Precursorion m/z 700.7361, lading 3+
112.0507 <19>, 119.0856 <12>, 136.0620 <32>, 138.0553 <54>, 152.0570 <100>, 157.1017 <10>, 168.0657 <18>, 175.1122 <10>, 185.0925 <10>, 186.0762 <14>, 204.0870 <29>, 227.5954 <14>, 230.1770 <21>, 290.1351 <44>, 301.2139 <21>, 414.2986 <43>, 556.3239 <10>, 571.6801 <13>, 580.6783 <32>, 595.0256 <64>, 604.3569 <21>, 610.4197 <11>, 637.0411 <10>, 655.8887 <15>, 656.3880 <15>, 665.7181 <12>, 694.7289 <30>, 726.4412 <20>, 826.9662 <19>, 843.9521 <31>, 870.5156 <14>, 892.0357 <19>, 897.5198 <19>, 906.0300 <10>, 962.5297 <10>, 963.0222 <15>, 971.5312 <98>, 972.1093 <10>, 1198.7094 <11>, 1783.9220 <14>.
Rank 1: [TMT6plex]-AIPVSREEK[TMT6plex]PSSAPSS
Confidence: high, 90%
Other possibilities: -
PTMs: a TMT 6/10/11-plex tag on the N-terminus and a TMT 6/10/11-plex tag on K9 | Elemental formula: C85[13C]8H156N22[15N]2O30 | Intensity explained: 36% | Cleavages seen: 6 of 15 | Protein match: Alpha-crystallin A chain (Cryaa, P24622) | Position in protein: 181-196 | Taxon: Mus musculus | Neutral mass: 2099.186 Da | Order taken from the database: P3-V4, S5-E8, K9-S12, P14-S16
Ion assignments: 971.5312 y8-18; 290.1351 y3; 414.2986 b2; 843.9521 y14(2+); 694.7289 prec-18(3+); 301.2139 b1; 726.4412 b9-17(2+); 897.5198 b13-17(2+); 870.5156 b12(2+); 610.4197 b4; 556.3239 b8(2+); 906.0300 b13(2+)

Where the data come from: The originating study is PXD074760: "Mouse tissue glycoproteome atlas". The analysed material came from Mus musculus. Experimental condition: strain: C57BL/6N; material: small intestine; extract: glycopeptide enriched (ZIC-HILIC); sex: 5 male and 5 female mice plus pooled reference in one TMT set. The digesting enzyme was trypsin. Fragmentation by HCD; spectra measured on Orbitrap Exploris 240.